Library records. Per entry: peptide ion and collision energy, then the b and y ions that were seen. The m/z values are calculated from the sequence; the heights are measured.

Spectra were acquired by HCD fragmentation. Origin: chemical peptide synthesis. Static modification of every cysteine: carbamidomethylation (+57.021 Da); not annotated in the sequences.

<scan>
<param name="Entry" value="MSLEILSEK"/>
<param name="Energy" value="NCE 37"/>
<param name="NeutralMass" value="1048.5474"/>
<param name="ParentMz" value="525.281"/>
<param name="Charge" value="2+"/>
<mass_to_charge>147.113 219.080 276.155 332.164 363.187 461.206 476.271 589.356 718.398 831.482 918.514</mass_to_charge>
<rel_int>28 41 21 6 100 6 70 52 45 32 49</rel_int>
<ann>"y1" "b2" "y2" "b3" "y3" "b4" "y4" "y5" "y6" "y7" "y8"</ann>
</scan>

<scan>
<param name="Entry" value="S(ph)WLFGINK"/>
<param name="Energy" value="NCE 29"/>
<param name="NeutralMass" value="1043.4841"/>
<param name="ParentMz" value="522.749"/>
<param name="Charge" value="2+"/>
<mass_to_charge>147.113 261.156 289.668 354.085 374.240 431.261 439.250 467.169 578.330 691.414 877.493</mass_to_charge>
<rel_int>11 33 4 10 7 45 3 14 100 60 40</rel_int>
<ann>"y1" "y2" "y5++" "b2" "y3" "y4" "y7++" "b3" "y5" "y6" "y7"</ann>
</scan>

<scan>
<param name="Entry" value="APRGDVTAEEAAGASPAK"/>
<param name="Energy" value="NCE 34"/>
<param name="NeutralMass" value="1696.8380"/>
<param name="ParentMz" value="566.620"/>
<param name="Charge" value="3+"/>
<mass_to_charge>147.113 169.097 218.150 298.661 301.169 315.203 349.185 384.704 402.235 449.225 473.272 497.247 513.746 530.293 549.265 596.315 601.330 672.367 697.363 768.400 801.410 897.442 930.453 1001.490 1026.485 1097.522</mass_to_charge>
<rel_int>35 9 11 3 3 81 11 19 39 26 13 24 26 100 9 28 87 60 51 66 27 59 13 6 19 6</rel_int>
<ann>"y1" "b2" "y2" "b6++" "y7++" "y3" "b7++" "b8++" "y4" "b9++" "y5" "b5" "b10++" "y6" "b11++" "b6" "y7" "y8" "b7" "b8" "y9" "b9" "y10" "y11" "b10" "b11"</ann>
</scan>

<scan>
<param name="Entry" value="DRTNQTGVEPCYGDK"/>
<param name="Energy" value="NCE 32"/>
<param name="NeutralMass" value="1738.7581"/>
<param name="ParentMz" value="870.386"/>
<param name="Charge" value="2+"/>
<mass_to_charge>147.113 262.140 319.161 482.225 716.332 739.308 773.354 812.873 868.351 872.422 1001.465 1024.440 1125.488 1258.548 1421.611 1593.660</mass_to_charge>
<rel_int>13 9 22 22 9 78 9 26 9 30 100 9 4 13 9 4</rel_int>
<ann>"y1" "y2" "y3" "y4" "b6" "y6" "b7" "y14++" "y7" "b8" "b9" "y9" "y10" "b11" "b12" "b14"</ann>
</scan>

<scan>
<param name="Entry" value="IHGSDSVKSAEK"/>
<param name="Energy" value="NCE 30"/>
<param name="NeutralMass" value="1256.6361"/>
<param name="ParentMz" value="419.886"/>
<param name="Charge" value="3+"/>
<mass_to_charge>147.113 251.150 276.155 281.663 308.172 331.198 347.193 374.714 432.227 434.225 475.743 504.254 510.231 562.320 572.783 597.263 661.388 696.331 748.420 863.447 1007.500</mass_to_charge>
<rel_int>49 65 8 12 4 6 14 33 8 63 12 100 14 55 69 16 6 10 10 8 8</rel_int>
<ann>"y1" "b2" "y2" "y5++" "b3" "y6++" "y3" "y7++" "y8++" "y4" "y9++" "y10++" "b5" "y5" "y11++" "b6" "y6" "b7" "y7" "y8" "y10"</ann>
</scan>

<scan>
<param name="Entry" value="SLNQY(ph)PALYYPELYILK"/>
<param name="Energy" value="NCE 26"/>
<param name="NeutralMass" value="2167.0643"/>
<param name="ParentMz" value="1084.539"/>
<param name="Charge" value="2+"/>
<mass_to_charge>147.113 201.123 260.197 315.166 373.281 443.225 536.344 649.428 686.255 741.916 854.344 863.431 875.524 927.460 967.428 984.481 1038.587 1130.492 1201.650 1293.555 1314.734 1385.771 1482.824 1725.854</mass_to_charge>
<rel_int>3 2 5 3 4 10 5 4 47 3 3 4 37 9 8 9 33 7 28 6 8 4 100 8</rel_int>
<ann>"y1" "b2" "y2" "b3" "y3" "b4" "y4" "y5" "b5" "y12++" "b7" "y13++" "y7" "y14++" "b8" "y15++" "y8" "b9" "y9" "b10" "y10" "y11" "y12" "y13"</ann>
</scan>

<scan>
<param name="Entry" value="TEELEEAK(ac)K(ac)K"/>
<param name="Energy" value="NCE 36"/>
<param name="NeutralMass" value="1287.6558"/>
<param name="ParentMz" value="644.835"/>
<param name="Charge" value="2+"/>
<mass_to_charge>147.113 231.098 317.218 360.140 473.224 487.324 558.361 687.404 816.446 929.530 1058.573 1187.615</mass_to_charge>
<rel_int>7 100 66 46 4 38 40 34 40 24 20 1</rel_int>
<ann>"y1" "b2" "y2" "b3" "b4" "y3" "y4" "y5" "y6" "y7" "y8" "y9"</ann>
</scan>

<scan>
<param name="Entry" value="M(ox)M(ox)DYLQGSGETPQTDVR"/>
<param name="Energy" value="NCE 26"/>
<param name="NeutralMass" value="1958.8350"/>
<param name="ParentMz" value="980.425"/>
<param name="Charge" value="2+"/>
<mass_to_charge>175.119 274.187 295.078 389.214 410.105 490.262 573.168 618.321 686.252 694.344 715.373 814.311 816.421 871.332 945.464 958.365 1002.485 1015.386 1089.517 1144.429 1146.539 1245.476 1274.597 1387.681 1470.588 1550.745 1665.771 1686.662</mass_to_charge>
<rel_int>11 29 19 9 22 11 50 3 37 1 100 27 36 6 7 7 35 2 22 8 99 13 56 30 1 8 9 2</rel_int>
<ann>"y1" "y2" "b2" "y3" "b3" "y4" "b4" "y5" "b5" "y13++" "y6" "b6" "y7" "b7" "y8" "b8" "y9" "b9" "y10" "b10" "y11" "b11" "y12" "y13" "b13" "y14" "y15" "b15"</ann>
</scan>

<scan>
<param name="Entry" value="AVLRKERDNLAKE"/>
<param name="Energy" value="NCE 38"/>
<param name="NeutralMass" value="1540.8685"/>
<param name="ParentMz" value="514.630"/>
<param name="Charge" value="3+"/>
<mass_to_charge>148.060 171.113 276.155 427.272 440.298 484.785 541.807 598.349 633.867 697.915</mass_to_charge>
<rel_int>52 9 18 5 3 18 32 40 100 78</rel_int>
<ann>"y1" "b2" "y2" "b7++" "b4" "b8++" "b9++" "b10++" "b11++" "b12++"</ann>
</scan>